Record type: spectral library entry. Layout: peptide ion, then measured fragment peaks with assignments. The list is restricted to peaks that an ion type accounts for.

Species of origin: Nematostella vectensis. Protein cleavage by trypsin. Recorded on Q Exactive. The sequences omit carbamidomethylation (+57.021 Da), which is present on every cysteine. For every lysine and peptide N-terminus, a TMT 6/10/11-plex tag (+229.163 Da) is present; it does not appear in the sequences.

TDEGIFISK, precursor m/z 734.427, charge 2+
102.055 3 immonium E
120.080 8 immonium F
230.169 100 tag ion
303.221 4 a1
331.216 7 b1
376.274 22 y1
446.243 26 b2
463.306 24 y2
547.290 4 a3
575.286 9 b3
576.389 12 y3
632.307 11 b4
717.394 23 a5
723.457 17 y4
725.415 11 precursor-H2O++
745.389 19 b5
864.462 4 a6
892.457 21 b6
893.561 9 y6
1005.539 13 b7
1022.606 10 y7
1092.573 5 b8
1137.631 6 y8
Confidence in the match: 99%

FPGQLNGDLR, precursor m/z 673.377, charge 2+
101.071 4 immonium Q
112.087 4 immonium R-NH3
120.081 5 immonium F
155.081 2 internal PG
158.092 7 y1-NH3
175.118 30 y1
230.169 100 tag ion
242.149 16 internal QL
271.175 7 y2-NH3
283.139 10 internal PGQ
288.202 90 y2
349.242 25 a1
377.237 33 b1
396.223 3 internal PGQL
531.311 3 b3
631.373 2 a4
659.368 10 b4
772.453 3 b5
872.454 4 y8
886.497 3 b6
952.481 3 y9-NH3
969.507 42 y9
1058.543 21 b8
Confidence in the match: 99%

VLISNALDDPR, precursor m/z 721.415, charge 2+
112.087 1 immonium R-NH3
175.118 15 y1
230.169 10 tag ion
254.160 3 y2-H2O
255.144 7 y2-NH3
272.171 100 y2
301.242 5 a1
329.237 11 b1
414.327 1 a2
442.321 13 b2
527.410 1 a3
555.405 8 b3
642.436 3 b4
756.478 4 b5
827.515 4 b6
940.600 2 b7
1055.627 3 b8
1153.626 1 b9-NH3
1170.654 14 b9
Confidence in the match: 99%

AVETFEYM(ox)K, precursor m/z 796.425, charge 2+
120.081 7 immonium F
136.075 8 immonium Y
230.169 100 tag ion
273.211 29 a1
301.206 48 b1
372.279 19 a2
376.274 25 y1
400.274 33 b2
459.311 20 y2-CH4SO
501.322 7 a3
529.316 33 b3
622.373 21 y3-CH4SO
630.364 20 b4
749.437 9 a5
751.416 11 y4-CH4SO
777.431 14 b5
878.478 8 a6
898.483 11 y5-CH4SO
906.473 32 b6
999.530 17 y6-CH4SO
1041.541 22 a7
1069.536 14 b7
1128.575 15 y7-CH4SO
1152.573 6 b8-CH4SO
1227.641 12 y8-CH4SO
Confidence in the match: 99%

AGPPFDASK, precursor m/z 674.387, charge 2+
120.081 1 immonium F
155.081 8 internal GP
217.133 2 internal PF-CO
230.169 100 tag ion
245.128 1 internal PF
252.133 2 internal GPP
273.211 33 a1
301.206 55 b1
330.232 8 a2
342.180 2 internal PPF
358.227 53 b2
360.154 2 internal PFD
376.274 19 y1
427.285 2 a3
447.248 6 y6++
455.280 10 b3
457.206 7 internal PPFD
463.306 18 y2
516.332 1 y3-H2O
528.244 2 internal PPFDA
534.343 69 y3
649.369 15 y4
665.378 6 precursor-H2O++
671.405 6 a5
699.399 6 b5
796.436 8 y5
814.426 52 b6
885.463 7 b7
893.489 29 y6
944.500 2 a8
972.492 5 b8
990.542 53 y7
1029.550 2 y8-H2O
1047.562 38 y8
Confidence in the match: 99%

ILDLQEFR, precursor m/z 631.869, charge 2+
101.071 10 immonium Q
102.055 8 immonium E
112.087 9 immonium R-NH3
120.081 35 immonium F
157.108 2 y1-H2O
158.092 23 y1-NH3
175.118 53 y1
229.117 2 internal LD
230.169 74 tag ion
240.097 2 internal QE-H2O
242.149 5 internal LQ
258.108 4 internal QE
305.160 19 y2-NH3
315.258 26 a1
322.186 85 y2
342.200 2 internal LDL
343.253 34 b1
371.191 3 internal LQE
428.341 2 a2
434.203 3 y3-NH3
451.228 4 y3
456.337 15 b2
486.218 3 internal DLQE
562.262 2 y4-NH3
571.363 100 b3
579.286 4 y4
656.451 2 a4
675.344 3 y5-NH3
684.447 32 b4
692.370 81 y5
784.508 7 a5
790.368 2 y6-NH3
807.397 13 y6
812.505 33 b5
913.552 9 a6
920.480 34 y7
924.522 3 b6-NH3
941.547 34 b6
Confidence in the match: 99%